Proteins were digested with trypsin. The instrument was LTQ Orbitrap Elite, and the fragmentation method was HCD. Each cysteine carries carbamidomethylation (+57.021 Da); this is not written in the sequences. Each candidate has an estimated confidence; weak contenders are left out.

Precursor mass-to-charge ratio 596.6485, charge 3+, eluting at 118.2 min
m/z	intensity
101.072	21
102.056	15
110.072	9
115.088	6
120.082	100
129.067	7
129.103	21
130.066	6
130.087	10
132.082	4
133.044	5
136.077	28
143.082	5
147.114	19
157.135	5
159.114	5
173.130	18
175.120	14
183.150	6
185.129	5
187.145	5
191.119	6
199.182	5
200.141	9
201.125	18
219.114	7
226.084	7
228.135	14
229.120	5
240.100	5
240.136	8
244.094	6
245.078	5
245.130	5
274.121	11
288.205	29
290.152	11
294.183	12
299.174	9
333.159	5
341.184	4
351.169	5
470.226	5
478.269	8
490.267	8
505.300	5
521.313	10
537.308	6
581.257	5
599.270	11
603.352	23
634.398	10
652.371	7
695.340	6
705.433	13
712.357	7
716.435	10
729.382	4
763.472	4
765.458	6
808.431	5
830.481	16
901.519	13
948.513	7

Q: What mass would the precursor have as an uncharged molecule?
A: 1786.924 Da = 3 × (m/z − 1.00728).

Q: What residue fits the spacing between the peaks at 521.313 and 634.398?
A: With a residue mass of 113.084, leucine or isoleucine (L/I) matches the gap of 113.085.

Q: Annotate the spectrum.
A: y(1) +K = 147.114, y(2) +F = 294.183, y(4) +NL = 521.313, y(5) +I = 634.398, y(6) +A = 705.433, y(8) +NE = 948.513, b(2) +(-17.03)-QK = 240.136, b(3) +T = 341.184, b(4) +E = 470.226, b(5) +E = 599.270, b(6) +L = 712.357, y(1)-H2O = 129.103, y(1)-NH3 = 130.087, b(5)-H2O = 581.257, int(AIN) = 299.174, imm Q = 101.072, imm E = 102.056, imm F = 120.082

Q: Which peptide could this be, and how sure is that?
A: (-17.03)-QKTEELQNEAINLFK (confidence 99%)
Probable second peptide in the scan: AAFANIISDLR/2 at m/z 595.83, with b(2) = 143.082, y(1) = 175.120, y(2) = 288.205, b(3) = 290.152, y(4) = 490.267, y(5) = 603.352, y(6) = 716.435, y(7) = 830.481, y(8) = 901.519